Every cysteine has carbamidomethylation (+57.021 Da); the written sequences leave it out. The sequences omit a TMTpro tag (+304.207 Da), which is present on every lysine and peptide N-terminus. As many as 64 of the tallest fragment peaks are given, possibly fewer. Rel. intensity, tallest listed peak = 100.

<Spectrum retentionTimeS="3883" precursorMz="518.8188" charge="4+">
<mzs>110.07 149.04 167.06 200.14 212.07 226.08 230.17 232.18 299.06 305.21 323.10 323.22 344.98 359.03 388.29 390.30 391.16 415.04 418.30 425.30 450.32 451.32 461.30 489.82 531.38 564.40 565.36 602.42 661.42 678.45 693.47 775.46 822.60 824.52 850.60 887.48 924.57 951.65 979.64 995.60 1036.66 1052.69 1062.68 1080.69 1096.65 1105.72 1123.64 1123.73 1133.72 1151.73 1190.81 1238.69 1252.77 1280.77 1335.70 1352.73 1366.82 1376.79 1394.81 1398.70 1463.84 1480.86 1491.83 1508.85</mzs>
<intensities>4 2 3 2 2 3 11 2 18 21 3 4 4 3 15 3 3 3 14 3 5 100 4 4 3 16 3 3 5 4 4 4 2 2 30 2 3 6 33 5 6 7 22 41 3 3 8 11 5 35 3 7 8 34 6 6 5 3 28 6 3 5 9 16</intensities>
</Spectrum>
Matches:
* LKETAENNLK: 99%
Elemental formula: C73[13C]21H161N17[15N]6O27
Theoretical neutral mass: 2071.2459 Da
Mass error: +0.1 ppm
Share of listed intensity explained: 73%
Cleavages seen: 9 of 9
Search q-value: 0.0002
Protein match: Heat shock protein 105 kDa (Hsph1, Q61699)
Protein's organism: Mus musculus
Order not fixed by the main ion series: none
Assignments: y1 451.32, b4 1080.69, b5 1151.73, b6 1280.77, b3 979.64, b2 850.60, b7 1394.81, b4-H2O 1062.68, tag ion 305.21, b8 1508.85, y2 564.40, b1 418.30, a5 1123.73, b8-NH3 1491.83, a6 1252.77, a4 1052.69, a3 951.65, a7 1366.82, b5-H2O 1133.72, y3-NH3 661.42, a8 1480.86, y4-NH3 775.46, y3 678.45, a1 390.30, b7-H2O 1376.79, a2 822.60

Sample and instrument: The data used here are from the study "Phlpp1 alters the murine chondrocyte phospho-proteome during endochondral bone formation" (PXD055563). Sample source (organism): Mus musculus. Recorded for this sample: material: chondrocytes; extract: total protein (unenriched); fraction: 11. The protease here was trypsin. Instrument for these spectra: Orbitrap Fusion Lumos.